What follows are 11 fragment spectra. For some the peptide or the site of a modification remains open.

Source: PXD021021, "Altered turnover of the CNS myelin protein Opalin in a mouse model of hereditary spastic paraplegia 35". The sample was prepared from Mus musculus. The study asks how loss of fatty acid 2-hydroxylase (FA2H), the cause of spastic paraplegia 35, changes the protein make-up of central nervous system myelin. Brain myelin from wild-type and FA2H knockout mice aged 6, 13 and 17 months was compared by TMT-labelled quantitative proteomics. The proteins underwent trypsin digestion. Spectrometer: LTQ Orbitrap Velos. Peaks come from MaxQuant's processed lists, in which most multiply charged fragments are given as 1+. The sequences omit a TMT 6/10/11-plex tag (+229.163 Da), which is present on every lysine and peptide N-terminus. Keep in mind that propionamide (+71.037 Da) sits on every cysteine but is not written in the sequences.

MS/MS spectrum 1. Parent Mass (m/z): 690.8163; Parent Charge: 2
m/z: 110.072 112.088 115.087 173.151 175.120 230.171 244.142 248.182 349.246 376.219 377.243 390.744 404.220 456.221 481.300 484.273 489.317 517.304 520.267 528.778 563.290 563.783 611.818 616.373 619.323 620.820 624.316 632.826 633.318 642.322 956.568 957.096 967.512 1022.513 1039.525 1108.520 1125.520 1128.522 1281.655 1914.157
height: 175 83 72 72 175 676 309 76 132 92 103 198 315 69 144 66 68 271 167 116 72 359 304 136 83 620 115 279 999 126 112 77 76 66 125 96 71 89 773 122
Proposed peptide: none found

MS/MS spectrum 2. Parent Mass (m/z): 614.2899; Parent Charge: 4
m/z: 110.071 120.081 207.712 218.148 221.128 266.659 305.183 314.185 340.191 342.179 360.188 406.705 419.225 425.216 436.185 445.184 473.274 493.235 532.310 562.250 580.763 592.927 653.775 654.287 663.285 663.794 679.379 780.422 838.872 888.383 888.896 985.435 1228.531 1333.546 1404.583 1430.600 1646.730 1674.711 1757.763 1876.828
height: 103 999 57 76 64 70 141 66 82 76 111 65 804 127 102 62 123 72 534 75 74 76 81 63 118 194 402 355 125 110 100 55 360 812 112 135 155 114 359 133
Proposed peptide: no peptide assigned

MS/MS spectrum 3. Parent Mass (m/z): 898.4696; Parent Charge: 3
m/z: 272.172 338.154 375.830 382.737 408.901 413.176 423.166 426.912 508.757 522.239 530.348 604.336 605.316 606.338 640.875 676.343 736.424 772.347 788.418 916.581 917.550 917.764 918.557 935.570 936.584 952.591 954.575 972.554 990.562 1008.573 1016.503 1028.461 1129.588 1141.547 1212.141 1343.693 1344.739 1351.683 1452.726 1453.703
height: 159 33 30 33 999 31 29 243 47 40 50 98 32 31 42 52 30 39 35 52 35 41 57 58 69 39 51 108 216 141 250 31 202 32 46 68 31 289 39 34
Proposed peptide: none found

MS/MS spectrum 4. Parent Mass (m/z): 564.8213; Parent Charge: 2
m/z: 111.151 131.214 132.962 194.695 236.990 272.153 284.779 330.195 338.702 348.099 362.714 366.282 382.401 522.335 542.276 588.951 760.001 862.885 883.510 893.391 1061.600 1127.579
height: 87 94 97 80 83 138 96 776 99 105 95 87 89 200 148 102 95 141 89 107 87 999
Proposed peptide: not identified

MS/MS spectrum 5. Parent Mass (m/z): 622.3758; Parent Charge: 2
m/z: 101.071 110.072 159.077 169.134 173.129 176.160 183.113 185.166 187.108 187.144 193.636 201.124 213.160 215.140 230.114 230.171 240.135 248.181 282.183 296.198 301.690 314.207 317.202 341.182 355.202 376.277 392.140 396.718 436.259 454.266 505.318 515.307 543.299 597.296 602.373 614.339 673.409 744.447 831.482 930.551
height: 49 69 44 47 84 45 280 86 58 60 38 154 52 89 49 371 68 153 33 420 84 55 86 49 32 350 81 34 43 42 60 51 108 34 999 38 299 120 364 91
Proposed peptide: not identified

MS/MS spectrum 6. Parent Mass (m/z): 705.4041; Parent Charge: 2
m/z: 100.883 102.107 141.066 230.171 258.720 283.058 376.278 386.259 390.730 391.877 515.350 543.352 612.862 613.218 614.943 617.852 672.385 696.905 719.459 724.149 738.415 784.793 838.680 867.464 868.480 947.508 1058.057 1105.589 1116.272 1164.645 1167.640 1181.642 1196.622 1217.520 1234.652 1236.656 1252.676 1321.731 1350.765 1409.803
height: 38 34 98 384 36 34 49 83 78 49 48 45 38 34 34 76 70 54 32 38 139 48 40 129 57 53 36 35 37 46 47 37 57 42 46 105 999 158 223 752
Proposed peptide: unidentified

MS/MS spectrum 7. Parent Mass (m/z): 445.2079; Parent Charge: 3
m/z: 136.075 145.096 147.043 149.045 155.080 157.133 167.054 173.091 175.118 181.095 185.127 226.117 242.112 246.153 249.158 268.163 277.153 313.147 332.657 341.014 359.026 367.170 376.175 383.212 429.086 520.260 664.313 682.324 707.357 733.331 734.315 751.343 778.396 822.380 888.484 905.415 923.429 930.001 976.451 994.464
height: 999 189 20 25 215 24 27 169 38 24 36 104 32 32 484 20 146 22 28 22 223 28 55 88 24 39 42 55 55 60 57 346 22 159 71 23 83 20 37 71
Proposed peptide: no confident match

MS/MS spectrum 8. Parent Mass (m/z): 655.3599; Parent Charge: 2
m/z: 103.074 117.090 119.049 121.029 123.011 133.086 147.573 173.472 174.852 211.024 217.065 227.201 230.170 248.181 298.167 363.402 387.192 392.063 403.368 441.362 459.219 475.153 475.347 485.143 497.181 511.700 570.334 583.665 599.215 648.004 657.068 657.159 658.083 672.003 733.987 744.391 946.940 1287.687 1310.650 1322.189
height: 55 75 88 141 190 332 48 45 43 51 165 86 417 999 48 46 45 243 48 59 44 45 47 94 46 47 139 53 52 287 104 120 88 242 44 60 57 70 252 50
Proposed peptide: not identified

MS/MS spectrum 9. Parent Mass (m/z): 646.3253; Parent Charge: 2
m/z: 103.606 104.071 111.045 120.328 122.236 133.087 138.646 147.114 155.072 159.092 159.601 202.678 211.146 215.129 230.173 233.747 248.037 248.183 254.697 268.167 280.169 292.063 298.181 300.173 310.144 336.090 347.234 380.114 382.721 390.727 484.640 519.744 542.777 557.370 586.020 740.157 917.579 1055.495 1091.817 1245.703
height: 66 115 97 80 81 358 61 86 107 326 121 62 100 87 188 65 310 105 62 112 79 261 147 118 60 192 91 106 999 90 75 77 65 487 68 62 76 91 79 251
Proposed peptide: no reliable match

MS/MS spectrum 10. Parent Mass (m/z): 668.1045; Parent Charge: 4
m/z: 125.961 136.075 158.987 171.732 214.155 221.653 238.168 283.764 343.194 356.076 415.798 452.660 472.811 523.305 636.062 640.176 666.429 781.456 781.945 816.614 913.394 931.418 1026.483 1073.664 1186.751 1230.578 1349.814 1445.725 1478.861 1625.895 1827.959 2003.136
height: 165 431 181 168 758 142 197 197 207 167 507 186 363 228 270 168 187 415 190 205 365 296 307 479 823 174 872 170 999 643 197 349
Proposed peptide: unassigned

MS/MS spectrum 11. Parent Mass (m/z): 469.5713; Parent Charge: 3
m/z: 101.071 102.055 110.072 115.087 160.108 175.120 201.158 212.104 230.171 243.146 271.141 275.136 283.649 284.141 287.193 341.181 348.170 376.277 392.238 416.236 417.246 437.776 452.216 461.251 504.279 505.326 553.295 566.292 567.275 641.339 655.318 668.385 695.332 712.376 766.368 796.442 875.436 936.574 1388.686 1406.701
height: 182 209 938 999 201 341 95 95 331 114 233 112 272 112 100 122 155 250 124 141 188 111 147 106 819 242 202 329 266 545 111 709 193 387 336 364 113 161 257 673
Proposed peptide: not identified